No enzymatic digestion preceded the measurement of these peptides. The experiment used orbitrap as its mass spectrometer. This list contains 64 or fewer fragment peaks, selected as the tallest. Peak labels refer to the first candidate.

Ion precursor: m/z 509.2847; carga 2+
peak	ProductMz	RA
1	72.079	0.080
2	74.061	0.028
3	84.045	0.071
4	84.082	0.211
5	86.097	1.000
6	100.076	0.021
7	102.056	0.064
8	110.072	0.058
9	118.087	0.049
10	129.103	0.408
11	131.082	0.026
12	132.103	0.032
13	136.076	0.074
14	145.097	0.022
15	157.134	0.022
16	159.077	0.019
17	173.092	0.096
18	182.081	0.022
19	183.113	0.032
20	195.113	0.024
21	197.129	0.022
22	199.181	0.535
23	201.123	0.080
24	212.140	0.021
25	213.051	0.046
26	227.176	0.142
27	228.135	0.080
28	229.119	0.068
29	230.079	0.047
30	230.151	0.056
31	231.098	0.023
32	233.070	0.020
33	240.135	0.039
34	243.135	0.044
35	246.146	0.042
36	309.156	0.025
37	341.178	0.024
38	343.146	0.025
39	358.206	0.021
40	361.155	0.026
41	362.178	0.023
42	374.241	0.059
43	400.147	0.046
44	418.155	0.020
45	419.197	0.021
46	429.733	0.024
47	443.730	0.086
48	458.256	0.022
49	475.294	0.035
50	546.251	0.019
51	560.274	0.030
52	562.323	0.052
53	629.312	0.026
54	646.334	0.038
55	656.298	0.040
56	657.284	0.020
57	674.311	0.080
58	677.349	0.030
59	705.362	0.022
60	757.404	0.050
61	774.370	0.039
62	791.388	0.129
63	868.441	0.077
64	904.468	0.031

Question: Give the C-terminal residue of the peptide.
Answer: Valine, V.

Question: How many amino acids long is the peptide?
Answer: It contains 9 residues.

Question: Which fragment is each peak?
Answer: 118.087 y1 +V, 246.146 y2 +Q, 374.241 y3 +K, 475.294 y4 +T, 562.323 y5 +S, 677.349 y6 +D, 791.388 y7 +N, 904.468 y8 +L, 227.176 b2 +LL, 100.076 y1-H2O, 228.135 y2-H2O, 229.119 y2-NH3, 774.370 y7-NH3, 443.730 y8-H2O++, 199.181 a2, 212.140 int(TK-H2O), 230.079 int(ND), 230.151 int(TK), 74.061 T immonium, 84.045 Q-NH3 immonium, 84.082 K-NH3 immonium, 86.097 L/I immonium

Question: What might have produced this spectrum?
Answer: LLNDSTKQV (99%)